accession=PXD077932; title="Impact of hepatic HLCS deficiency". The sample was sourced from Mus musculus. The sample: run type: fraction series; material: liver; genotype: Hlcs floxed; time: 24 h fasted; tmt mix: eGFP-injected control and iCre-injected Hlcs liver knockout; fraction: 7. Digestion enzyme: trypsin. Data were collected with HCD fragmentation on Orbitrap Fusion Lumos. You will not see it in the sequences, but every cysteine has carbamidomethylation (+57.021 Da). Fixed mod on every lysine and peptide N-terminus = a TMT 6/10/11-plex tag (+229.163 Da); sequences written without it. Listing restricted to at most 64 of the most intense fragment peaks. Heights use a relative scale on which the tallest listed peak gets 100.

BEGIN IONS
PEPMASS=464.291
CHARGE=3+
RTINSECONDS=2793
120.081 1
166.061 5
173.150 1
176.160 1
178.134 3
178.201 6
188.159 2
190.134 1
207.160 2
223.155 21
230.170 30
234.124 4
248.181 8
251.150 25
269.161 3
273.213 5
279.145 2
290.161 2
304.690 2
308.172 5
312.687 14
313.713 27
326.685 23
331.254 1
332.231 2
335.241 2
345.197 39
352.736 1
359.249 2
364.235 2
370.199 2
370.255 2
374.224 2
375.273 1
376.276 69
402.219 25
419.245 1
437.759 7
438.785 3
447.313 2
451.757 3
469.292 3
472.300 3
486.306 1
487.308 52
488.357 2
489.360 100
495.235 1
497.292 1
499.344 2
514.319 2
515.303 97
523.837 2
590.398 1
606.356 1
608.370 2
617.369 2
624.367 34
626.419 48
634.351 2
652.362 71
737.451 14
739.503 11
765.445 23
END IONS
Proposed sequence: N[+0.9840]GIHLHLK (confidence 99%)
Mods: deamidation on N1; Molecular formula: C58[13C]8H109N15[15N]2O15; Intensity explained: 88%; Cleavages seen: 7 of 7; Residues the ladder does not order: none
Peaks accounted for: int. IH-CO (223.16); whole tag (230.17); int. IH (251.15); int. GIH (308.17); y3(2+) (313.71); b4(2+) (326.69); b1 (345.20); y1-NH3 (359.25); int. IHL (364.24); y4(2+) (370.26); a2 (374.22); y1 (376.28); b2 (402.22); y5(2+) (438.79); b6(2+) (451.76); a3 (487.31); y2 (489.36); b3-H2O (497.29); b3 (515.30); y7(2+) (523.84); a4 (624.37); y3 (626.42); b4-H2O (634.35); b4 (652.36); a5 (737.45); y4 (739.50); b5 (765.45)